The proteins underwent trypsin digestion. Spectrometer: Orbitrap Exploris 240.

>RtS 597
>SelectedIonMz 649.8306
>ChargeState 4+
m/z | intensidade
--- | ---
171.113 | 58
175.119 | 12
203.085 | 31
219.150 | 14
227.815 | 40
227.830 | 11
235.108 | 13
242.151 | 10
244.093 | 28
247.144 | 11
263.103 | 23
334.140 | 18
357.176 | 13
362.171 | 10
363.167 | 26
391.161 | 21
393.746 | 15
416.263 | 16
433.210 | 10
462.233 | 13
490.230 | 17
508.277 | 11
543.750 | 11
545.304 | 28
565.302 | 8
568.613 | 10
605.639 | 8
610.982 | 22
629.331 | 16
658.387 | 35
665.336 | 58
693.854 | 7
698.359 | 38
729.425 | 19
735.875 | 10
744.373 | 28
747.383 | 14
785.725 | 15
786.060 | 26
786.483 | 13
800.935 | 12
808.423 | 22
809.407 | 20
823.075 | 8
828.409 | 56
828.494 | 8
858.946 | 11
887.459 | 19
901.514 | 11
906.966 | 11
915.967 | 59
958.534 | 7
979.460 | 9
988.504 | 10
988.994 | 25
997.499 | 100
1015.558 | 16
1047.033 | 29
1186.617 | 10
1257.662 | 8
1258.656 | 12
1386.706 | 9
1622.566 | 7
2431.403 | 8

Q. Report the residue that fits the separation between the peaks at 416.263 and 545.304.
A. The gap comes to 129.041. The residue that fits is glutamate (E), residue mass 129.043.

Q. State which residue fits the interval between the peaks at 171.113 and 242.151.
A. gap=71.038; residue=alanine (A); residue mass=71.037

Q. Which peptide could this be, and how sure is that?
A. LGADFVYGGTKTEAGNGGDKLEAVAR
P(correct): 0.99

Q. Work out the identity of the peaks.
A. 171.11: b2, 175.12: y1, 219.15: internal FV-CO, 235.11: internal DF-CO, 242.15: b3, 244.09: internal GAD, 247.14: internal FV, 263.10: internal DF, 334.14: internal ADF, 357.18: b4, 362.17: internal DFV, 391.16: internal GADF, 393.75: y7^2, 416.26: y4, 433.21: internal ADFV, 508.28: y10^2, 545.30: y5, 565.30: y11^2, 610.98: y19^3, 629.33: y13^2, 658.39: y6, 665.34: y20^3, 693.85: y14^2, 698.36: y21^3, 744.37: y15^2, 747.38: y22^3, 785.73: y23^3, 786.06: y23^3 iso1, 786.48: y7, 808.42: y16^2, 809.41: y24^3, 828.41: y25^3, 858.95: y17^2, 887.46: y18^2, 901.51: y8, 906.97: y19-H2O^2, 915.97: y19^2, 958.53: y9, 988.50: y20-H2O^2, 988.99: y20-NH3^2, 997.50: y20^2, 1015.56: y10, 1047.03: y21^2, 1186.62: y12, 1257.66: y13, 1258.66: y13 iso1, 1386.71: y14

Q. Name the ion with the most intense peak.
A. Ion y20^2 is the peak at m/z 997.499: the last 20 residues (YGGTKTEAGNGGDKLEAVAR), charge 2+.

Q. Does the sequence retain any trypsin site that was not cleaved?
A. The enzyme failed to cut after K11 and K20, giving a count of 2.

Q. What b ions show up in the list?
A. b2, b3 and b4.

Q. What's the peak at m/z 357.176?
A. You are looking at b4 at m/z 357.176, which corresponds to the first 4 residues (LGAD), charge 1+.